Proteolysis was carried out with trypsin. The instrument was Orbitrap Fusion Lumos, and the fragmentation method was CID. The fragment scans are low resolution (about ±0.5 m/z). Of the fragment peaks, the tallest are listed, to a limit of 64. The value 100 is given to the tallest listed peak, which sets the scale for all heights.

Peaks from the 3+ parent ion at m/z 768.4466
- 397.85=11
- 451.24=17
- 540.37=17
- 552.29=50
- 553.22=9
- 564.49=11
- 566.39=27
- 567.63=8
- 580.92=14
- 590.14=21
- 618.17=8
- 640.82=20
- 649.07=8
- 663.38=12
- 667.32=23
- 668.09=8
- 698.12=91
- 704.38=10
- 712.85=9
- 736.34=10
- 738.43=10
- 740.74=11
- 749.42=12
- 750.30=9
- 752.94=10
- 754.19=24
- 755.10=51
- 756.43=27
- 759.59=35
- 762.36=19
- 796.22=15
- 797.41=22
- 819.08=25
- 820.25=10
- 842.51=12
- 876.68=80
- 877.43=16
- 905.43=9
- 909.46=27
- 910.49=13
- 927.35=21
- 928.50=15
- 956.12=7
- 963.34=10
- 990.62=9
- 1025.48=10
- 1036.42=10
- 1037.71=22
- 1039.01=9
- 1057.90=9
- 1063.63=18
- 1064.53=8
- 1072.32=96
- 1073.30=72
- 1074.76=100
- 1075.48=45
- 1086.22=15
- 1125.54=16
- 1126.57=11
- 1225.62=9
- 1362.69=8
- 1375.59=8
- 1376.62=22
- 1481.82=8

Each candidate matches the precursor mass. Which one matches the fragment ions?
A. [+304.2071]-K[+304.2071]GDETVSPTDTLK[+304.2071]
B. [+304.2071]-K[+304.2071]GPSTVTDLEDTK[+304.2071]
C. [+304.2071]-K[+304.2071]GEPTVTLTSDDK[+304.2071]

B, namely [+304.2071]-K[+304.2071]GPSTVTDLEDTK[+304.2071].

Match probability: 99%
Identified fragments: 698.12 [b8(2+)]; 876.68 [b11(2+)]; 552.29 [y2]; 909.46 [y5]; 819.08 [b10(2+)]; 667.32 [y3]; 590.14 [b6(2+)]; 927.35 [b12(2+)]; 640.82 [b7(2+)]; 451.24 [y1]; 540.37 [b5(2+)]; 1125.54 [y7]; 796.22 [y4]; 580.92 [b6-H2O(2+)]; 910.49 [y5 M+1]; 663.38 [y9(2+)]; 1126.57 [y7 M+1]; 397.85 [b2(2+)]; 553.22 [y2 M+1]